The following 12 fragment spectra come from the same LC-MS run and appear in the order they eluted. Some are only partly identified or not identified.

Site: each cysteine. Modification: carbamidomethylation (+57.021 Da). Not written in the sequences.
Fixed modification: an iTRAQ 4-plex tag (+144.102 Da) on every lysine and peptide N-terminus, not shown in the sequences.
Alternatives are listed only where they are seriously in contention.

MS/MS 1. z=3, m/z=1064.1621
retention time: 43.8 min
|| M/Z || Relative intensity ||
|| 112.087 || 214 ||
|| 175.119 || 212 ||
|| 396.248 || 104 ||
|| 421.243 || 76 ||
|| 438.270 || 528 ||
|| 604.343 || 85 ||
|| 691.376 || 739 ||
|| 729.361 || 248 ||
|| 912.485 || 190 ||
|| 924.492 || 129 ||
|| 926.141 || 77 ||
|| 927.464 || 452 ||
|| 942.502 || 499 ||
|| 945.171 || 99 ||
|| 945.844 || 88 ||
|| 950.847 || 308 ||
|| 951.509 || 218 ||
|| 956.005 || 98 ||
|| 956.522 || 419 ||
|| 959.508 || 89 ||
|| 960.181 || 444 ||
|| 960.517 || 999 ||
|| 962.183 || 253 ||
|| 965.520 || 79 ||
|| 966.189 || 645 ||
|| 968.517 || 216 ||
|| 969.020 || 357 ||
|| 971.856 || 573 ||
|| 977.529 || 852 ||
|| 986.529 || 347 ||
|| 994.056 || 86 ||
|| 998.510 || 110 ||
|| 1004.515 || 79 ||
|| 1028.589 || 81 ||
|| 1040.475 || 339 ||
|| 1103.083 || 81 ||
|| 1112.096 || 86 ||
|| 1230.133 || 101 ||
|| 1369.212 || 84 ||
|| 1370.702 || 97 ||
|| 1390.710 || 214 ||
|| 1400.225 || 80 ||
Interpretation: unassigned

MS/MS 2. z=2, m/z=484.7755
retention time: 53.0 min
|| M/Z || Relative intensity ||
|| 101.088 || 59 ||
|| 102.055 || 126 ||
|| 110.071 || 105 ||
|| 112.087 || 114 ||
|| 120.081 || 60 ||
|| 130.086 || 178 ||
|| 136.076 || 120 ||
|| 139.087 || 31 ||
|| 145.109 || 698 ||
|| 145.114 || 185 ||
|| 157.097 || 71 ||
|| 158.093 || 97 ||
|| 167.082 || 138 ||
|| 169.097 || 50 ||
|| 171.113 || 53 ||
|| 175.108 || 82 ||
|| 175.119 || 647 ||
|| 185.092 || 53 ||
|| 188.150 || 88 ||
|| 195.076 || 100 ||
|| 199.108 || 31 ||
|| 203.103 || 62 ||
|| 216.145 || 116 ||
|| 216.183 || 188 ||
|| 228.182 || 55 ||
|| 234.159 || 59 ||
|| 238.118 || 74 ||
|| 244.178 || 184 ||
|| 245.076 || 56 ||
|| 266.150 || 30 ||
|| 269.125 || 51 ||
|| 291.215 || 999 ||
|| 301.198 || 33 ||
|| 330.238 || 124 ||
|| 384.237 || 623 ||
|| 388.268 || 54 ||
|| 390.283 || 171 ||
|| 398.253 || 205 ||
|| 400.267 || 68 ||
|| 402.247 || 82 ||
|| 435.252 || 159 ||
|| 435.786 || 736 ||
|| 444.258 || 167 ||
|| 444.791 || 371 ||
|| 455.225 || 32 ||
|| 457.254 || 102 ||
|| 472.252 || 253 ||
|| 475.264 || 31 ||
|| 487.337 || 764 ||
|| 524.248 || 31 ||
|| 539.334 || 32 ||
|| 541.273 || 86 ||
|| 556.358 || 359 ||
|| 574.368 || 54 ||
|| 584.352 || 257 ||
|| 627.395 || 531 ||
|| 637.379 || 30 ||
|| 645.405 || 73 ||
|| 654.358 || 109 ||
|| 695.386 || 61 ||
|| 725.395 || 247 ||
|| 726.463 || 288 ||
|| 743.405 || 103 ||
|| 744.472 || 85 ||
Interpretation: not identified

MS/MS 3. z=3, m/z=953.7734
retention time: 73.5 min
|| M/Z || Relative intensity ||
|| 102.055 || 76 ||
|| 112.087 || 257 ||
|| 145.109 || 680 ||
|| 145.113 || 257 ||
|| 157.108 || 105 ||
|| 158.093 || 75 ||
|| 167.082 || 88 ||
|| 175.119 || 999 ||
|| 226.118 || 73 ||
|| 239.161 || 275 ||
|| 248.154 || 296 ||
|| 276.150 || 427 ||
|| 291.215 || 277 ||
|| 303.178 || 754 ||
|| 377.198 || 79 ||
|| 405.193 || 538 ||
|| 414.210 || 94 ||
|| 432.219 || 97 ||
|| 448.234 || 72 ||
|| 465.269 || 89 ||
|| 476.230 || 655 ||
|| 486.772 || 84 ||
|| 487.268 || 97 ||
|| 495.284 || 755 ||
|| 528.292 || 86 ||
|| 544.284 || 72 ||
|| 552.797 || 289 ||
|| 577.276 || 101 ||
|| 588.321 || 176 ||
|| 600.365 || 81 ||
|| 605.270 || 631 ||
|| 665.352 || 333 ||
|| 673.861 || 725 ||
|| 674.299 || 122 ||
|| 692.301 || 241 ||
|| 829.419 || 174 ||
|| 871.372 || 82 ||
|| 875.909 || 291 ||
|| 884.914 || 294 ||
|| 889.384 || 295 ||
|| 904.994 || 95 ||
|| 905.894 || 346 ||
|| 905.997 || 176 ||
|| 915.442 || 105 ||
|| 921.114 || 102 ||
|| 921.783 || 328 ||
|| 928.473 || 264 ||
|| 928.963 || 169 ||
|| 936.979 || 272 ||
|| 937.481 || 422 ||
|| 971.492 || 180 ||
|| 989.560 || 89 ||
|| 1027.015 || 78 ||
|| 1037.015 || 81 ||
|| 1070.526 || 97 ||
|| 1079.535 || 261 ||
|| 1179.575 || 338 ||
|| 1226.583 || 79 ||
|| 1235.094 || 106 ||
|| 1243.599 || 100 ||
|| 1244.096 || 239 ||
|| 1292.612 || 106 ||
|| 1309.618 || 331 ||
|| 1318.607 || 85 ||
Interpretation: no confident match

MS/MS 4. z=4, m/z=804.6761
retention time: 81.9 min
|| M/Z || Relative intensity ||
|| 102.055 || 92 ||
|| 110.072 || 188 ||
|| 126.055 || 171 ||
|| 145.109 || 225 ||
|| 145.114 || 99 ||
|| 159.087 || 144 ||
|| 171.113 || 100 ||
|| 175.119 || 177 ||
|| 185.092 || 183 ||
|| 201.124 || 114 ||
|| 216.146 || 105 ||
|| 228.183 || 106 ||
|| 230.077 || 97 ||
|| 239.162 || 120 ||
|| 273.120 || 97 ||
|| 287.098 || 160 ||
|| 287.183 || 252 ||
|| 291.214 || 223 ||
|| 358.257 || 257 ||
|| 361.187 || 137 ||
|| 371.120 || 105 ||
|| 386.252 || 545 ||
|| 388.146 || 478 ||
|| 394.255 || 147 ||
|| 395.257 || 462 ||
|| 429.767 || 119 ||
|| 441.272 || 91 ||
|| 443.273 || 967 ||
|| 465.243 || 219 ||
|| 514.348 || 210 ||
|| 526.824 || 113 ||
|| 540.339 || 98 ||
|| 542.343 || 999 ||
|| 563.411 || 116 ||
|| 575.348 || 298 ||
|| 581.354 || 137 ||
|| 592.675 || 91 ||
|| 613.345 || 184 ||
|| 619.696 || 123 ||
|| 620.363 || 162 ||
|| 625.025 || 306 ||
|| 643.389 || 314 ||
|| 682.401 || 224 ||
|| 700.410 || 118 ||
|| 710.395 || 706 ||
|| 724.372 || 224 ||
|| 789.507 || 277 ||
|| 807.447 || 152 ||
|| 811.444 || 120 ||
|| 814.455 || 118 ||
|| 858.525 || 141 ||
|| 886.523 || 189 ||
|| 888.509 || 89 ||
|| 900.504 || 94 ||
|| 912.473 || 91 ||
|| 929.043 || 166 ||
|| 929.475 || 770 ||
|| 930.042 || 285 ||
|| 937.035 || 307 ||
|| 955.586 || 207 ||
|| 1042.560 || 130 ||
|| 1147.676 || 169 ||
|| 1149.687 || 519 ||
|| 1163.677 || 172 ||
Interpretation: no confident match

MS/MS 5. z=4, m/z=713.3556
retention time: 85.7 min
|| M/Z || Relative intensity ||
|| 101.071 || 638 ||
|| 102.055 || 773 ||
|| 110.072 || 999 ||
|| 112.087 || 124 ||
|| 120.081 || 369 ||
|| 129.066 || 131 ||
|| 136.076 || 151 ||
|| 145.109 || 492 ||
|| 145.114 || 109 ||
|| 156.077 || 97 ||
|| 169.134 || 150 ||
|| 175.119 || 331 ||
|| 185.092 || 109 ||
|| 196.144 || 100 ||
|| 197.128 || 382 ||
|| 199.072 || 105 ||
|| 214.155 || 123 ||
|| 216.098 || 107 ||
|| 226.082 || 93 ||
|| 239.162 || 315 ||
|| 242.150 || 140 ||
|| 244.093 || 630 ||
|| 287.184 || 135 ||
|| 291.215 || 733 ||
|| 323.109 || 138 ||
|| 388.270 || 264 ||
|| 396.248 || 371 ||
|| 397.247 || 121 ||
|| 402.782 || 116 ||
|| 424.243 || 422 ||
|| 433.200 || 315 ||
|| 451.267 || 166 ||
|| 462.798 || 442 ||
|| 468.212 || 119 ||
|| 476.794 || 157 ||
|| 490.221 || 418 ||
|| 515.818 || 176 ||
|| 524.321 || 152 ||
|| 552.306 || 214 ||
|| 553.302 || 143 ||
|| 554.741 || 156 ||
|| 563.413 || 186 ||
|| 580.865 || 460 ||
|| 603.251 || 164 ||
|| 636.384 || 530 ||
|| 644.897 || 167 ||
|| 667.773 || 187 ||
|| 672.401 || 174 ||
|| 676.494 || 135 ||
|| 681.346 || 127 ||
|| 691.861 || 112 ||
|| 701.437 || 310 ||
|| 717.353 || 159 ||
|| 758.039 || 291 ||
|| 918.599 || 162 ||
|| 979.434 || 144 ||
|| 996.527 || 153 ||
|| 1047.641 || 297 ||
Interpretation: none found

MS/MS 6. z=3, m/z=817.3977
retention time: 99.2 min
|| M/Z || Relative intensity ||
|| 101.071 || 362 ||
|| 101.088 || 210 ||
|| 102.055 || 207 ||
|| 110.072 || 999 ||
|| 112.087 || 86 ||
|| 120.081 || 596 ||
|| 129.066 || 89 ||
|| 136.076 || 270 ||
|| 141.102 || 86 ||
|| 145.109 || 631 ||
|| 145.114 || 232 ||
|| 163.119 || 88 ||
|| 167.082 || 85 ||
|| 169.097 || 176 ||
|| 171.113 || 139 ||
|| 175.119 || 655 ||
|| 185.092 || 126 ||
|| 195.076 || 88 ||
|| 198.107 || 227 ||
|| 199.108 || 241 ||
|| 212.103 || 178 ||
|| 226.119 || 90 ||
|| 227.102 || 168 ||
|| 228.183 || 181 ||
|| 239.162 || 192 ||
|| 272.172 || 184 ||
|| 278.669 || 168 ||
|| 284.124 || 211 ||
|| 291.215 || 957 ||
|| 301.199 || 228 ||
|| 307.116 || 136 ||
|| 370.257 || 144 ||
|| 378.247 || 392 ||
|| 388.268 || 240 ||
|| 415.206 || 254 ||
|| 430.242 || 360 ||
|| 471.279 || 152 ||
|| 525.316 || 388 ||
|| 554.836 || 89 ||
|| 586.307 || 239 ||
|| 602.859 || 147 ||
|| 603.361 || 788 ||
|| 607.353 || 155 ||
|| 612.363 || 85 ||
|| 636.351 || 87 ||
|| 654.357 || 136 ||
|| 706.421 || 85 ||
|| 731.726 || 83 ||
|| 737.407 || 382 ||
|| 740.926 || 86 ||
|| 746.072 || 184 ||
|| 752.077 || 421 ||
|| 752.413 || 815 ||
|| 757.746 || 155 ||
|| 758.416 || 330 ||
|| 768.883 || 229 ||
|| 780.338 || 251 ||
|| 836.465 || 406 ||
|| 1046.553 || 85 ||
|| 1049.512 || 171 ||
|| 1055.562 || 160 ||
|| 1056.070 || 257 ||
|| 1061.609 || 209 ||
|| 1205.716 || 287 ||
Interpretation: RTS[Phospho]DSTFQPKS[Phospho]LEFSK 55%; or RT[Phospho]SDSTFQPKS[Phospho]LEFSK 15%; or RTSDS[Phospho]TFQPKS[Phospho]LEFSK 15%; or RTSDST[Phospho]FQPKS[Phospho]LEFSK 10%
Localization is not certain.
Annotation, taking the likeliest candidate: {"101.071": "Imm-Q", "102.055": "Imm-E", "112.087": "Imm-R-NH3", "120.081": "Imm-F", "145.109": "whole tag", "291.215": "y1", "378.247": "y2", "471.279": "b3-H3PO4", "525.316": "y3", "554.836": "y7-H3PO4++", "586.307": "b4-H3PO4", "603.361": "y8-H3PO4++", "636.351": "y4-H2O", "654.357": "y4", "740.926": "y10-H3PO4++", "836.465": "y6-H3PO4", "1049.512": "b8-H3PO4", "1205.716": "y8-H3PO4"}

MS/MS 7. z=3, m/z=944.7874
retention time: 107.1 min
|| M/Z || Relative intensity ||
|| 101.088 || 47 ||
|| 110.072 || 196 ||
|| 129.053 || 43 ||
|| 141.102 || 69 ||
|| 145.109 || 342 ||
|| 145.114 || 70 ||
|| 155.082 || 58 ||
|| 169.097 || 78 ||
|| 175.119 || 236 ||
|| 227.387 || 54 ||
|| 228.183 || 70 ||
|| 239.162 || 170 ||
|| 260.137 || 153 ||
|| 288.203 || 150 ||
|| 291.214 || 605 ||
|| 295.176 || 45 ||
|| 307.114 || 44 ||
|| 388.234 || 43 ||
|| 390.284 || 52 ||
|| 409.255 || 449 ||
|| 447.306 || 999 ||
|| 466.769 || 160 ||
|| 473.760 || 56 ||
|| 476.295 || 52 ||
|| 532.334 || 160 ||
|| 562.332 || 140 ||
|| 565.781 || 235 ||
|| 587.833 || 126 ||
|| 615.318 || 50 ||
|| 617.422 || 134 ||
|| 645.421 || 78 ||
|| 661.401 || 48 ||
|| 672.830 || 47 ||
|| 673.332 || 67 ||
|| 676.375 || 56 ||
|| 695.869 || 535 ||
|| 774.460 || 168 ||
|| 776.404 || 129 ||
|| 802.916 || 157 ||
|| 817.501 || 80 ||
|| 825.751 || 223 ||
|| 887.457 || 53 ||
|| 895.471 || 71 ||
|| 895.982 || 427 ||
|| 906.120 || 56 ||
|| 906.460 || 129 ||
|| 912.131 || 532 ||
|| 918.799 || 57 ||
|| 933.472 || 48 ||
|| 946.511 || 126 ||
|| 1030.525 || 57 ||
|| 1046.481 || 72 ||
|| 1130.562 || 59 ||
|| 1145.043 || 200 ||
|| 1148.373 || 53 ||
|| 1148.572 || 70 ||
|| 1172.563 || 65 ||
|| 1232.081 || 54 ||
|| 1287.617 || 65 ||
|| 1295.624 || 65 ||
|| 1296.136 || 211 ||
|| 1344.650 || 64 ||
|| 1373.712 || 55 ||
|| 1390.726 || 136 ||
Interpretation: NKLEGDS[Phospho]DVDSELEDRVDGVK selected as M+1 90%
Annotation: {"145.109": "whole tag", "291.214": "y1", "390.284": "y2", "409.255": "y6++", "447.306": "y3", "466.769": "y7++", "562.332": "y4", "587.833": "y9++", "661.401": "y5", "695.869": "y11++", "802.916": "y13++", "817.501": "y6", "1172.563": "b19-H3PO4++", "1373.712": "y11-NH3", "1390.726": "y11"}

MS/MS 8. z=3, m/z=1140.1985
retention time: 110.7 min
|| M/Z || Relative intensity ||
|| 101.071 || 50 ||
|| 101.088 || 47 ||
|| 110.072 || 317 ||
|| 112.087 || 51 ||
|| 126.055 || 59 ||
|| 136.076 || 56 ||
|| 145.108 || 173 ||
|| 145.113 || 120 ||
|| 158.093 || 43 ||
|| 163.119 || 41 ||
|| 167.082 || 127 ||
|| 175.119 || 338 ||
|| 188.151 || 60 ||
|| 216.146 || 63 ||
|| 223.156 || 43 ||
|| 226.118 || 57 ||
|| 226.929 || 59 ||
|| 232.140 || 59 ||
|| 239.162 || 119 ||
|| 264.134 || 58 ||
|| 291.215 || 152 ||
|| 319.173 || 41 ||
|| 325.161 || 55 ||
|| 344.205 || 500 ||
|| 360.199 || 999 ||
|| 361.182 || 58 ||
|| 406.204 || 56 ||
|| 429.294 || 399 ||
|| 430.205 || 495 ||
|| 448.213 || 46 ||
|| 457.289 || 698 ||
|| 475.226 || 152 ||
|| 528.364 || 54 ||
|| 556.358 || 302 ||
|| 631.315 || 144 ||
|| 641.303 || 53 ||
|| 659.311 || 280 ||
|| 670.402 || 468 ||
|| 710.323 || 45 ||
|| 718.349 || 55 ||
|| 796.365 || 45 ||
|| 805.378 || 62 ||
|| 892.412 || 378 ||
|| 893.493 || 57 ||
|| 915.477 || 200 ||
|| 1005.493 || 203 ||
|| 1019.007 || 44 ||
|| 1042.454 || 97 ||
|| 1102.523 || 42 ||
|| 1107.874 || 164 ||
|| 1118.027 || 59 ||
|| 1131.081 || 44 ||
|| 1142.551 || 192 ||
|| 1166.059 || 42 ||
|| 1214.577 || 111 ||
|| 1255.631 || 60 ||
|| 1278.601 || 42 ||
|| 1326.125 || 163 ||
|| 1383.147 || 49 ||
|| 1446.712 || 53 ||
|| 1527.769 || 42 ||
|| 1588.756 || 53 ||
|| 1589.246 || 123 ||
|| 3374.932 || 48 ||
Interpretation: no peptide assigned

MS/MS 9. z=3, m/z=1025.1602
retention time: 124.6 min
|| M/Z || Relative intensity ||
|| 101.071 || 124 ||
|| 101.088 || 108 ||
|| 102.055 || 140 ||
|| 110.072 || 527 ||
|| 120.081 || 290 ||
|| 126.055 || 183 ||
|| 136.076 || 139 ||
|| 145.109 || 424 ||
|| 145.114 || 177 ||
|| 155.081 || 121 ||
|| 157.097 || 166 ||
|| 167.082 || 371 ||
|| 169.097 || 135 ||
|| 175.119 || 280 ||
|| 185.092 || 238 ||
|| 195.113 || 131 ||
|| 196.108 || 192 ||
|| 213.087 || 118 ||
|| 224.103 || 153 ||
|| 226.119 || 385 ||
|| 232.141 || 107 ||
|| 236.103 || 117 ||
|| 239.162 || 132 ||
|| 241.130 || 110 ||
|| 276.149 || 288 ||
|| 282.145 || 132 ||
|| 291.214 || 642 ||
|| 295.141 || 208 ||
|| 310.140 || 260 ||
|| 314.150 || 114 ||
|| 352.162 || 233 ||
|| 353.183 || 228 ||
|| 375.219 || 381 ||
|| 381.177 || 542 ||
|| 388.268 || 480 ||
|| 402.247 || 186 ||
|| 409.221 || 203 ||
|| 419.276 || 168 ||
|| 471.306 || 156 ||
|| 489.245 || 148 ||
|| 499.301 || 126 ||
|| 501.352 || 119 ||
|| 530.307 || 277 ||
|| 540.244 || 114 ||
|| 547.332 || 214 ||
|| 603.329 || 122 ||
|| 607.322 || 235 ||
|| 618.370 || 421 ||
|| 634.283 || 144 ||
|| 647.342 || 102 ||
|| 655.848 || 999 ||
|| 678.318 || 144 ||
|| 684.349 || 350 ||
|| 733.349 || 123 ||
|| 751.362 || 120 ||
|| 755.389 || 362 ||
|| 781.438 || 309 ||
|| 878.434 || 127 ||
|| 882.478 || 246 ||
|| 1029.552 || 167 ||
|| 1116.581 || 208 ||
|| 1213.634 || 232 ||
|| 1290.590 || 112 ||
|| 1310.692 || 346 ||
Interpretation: no reliable match

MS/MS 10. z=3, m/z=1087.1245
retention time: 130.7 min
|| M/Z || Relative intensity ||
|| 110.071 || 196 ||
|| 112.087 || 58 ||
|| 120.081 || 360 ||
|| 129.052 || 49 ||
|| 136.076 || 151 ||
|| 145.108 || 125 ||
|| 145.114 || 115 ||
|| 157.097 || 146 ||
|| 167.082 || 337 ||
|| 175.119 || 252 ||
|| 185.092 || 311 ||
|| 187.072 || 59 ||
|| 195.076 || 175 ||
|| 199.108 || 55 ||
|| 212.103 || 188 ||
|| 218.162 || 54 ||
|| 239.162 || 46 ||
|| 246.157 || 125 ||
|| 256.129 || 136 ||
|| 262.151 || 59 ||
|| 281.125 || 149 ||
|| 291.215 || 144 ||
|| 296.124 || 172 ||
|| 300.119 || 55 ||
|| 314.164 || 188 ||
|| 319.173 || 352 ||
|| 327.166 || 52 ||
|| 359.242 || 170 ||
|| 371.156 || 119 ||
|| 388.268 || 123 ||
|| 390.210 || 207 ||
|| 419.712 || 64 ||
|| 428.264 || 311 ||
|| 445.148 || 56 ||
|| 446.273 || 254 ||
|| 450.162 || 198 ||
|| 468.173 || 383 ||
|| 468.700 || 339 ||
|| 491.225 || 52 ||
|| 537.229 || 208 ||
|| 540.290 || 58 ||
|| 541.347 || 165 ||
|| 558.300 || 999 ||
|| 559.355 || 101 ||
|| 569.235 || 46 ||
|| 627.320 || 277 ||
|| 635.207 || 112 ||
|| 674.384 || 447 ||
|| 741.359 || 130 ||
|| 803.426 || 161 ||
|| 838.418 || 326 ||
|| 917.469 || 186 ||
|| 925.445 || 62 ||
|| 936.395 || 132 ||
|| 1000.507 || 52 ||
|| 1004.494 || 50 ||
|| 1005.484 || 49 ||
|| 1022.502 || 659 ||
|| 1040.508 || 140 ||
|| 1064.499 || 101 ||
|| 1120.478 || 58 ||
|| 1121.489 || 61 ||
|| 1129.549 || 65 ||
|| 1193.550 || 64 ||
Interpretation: not identified

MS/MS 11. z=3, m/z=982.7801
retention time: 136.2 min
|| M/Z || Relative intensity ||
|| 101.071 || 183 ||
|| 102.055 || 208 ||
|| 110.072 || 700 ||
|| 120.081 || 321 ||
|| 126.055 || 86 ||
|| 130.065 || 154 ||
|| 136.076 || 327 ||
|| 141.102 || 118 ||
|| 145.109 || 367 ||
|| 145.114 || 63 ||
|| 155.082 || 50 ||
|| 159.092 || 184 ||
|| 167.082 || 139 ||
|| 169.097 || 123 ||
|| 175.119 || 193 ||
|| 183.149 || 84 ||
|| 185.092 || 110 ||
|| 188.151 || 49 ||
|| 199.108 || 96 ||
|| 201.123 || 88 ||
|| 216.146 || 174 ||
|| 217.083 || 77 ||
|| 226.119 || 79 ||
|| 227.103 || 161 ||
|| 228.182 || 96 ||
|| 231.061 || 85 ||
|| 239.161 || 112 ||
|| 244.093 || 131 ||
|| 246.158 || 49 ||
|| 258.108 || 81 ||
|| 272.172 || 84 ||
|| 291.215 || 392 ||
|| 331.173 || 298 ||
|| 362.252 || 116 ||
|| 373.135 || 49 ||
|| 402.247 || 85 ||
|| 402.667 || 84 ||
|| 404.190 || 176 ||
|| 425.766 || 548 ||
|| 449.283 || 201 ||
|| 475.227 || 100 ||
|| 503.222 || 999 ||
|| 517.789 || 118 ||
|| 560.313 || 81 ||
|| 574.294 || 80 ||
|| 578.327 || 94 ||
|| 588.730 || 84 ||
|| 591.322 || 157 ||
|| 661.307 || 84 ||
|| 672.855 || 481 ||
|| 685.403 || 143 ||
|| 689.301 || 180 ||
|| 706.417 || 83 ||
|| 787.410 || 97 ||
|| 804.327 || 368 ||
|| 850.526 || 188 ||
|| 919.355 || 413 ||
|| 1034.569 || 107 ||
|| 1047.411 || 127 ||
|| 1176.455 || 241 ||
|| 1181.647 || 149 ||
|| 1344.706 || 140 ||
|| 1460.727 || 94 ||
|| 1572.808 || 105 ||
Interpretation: ADGDWDDQEVLDY[Phospho]FSDKESAK selected as M+1 90%
Annotation: {"101.071": "Imm-Q", "102.055": "Imm-E", "120.081": "Imm-F", "136.076": "Imm-Y", "145.109": "whole tag", "159.092": "Imm-W", "188.151": "a1", "216.146": "b1", "217.083": "ES internal", "231.061": "DD internal", "244.093": "DQ internal", "258.108": "QE internal", "291.215": "y1", "331.173": "b2", "362.252": "y2", "373.135": "DQE internal", "402.247": "KE internal", "425.766": "y5++", "449.283": "y3", "475.227": "a4", "503.222": "b4", "517.789": "y7-H2O++", "560.313": "y4-H2O", "578.327": "y4", "591.322": "y8-H2O++", "661.307": "a5", "689.301": "b5", "804.327": "b6", "850.526": "y5", "919.355": "b7", "1034.569": "y7-H2O", "1047.411": "b8", "1176.455": "b9", "1181.647": "y8-H2O"}

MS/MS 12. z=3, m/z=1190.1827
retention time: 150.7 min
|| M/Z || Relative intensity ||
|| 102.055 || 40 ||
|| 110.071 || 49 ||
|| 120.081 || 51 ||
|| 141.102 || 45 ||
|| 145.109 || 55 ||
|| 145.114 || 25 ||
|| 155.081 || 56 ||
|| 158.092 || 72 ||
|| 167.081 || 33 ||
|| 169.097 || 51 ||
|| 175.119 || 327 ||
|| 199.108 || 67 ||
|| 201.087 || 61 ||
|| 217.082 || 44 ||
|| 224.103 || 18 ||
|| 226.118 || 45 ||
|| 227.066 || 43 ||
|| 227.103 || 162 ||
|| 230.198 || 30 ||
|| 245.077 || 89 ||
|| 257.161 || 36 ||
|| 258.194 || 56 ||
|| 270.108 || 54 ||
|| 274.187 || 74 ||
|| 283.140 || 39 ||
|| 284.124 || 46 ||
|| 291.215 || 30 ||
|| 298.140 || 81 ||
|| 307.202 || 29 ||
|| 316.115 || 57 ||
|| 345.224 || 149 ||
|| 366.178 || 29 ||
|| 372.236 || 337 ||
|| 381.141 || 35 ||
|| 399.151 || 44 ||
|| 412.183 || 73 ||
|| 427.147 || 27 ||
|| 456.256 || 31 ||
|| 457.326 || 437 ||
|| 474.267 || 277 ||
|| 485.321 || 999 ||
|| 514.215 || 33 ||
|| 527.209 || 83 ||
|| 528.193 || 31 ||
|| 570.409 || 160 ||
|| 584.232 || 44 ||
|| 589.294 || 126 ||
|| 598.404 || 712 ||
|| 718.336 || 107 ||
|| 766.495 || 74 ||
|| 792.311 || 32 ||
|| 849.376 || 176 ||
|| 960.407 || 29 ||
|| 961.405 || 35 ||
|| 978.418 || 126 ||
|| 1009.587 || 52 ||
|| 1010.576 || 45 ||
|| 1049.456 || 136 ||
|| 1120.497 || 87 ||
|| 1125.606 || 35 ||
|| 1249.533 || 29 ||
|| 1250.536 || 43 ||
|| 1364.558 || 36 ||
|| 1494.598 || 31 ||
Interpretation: not identified

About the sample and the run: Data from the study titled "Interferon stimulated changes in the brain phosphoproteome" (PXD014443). The sample derives from Mus musculus. The study asks how type I interferon (IFN-α) changes protein phosphorylation in the brain. Primary mouse microglia and astrocytes were treated with IFN-α for 0, 5, 15 and 30 min, and cerebella of transgenic GIFN39 mice with brain-targeted IFN-α production were compared with wild-type mice. Conditions were multiplexed with isobaric labels, and peptides were split into phospho-enriched and non-phosphorylated populations with HILIC fractionation. Sample conditions: material: primary astrocytes; extract: singly phosphorylated peptides; fraction: 2. Digest: trypsin. Instrument for these spectra: Q Exactive.